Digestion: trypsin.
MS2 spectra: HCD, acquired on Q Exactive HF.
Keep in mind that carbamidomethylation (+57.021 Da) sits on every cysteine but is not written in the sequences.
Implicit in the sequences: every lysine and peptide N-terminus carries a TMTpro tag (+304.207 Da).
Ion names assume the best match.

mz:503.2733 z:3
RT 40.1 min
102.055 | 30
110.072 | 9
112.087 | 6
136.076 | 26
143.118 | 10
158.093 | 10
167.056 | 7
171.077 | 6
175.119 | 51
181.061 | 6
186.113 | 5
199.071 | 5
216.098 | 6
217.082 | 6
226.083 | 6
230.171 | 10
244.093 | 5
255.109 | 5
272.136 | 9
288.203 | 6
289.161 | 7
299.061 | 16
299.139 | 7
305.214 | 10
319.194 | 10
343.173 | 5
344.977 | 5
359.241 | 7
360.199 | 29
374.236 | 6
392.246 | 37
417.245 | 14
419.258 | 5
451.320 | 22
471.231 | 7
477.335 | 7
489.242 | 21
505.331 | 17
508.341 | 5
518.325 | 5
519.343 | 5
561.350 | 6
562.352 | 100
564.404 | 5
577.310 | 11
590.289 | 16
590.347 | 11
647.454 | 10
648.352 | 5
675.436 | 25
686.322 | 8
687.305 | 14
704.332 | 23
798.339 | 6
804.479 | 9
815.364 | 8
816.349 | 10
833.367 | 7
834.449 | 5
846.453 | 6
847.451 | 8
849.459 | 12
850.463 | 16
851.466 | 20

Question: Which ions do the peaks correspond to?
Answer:
102.055 → immonium E
112.087 → immonium R-NH3
158.093 → y1-NH3
175.119 → y1
216.098 → internal NT
226.083 → internal EN-H2O
244.093 → internal EN
272.136 → y2-NH3
289.161 → y2
305.214 → cleaved tag
343.173 → y3-NH3
360.199 → y3
392.246 → b1
471.231 → y4-H2O
477.335 → a2
489.242 → y4
505.331 → b2
562.352 → b3
590.289 → y5
675.436 → b4
686.322 → y6-H2O
687.305 → y6-NH3
704.332 → y6
804.479 → b5
815.364 → y7-H2O
816.349 → y7-NH3

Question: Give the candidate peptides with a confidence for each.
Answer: SIGLENTEANR (0.99)

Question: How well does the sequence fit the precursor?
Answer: Calculated m/z 503.2727 implies an error of +1.2 ppm.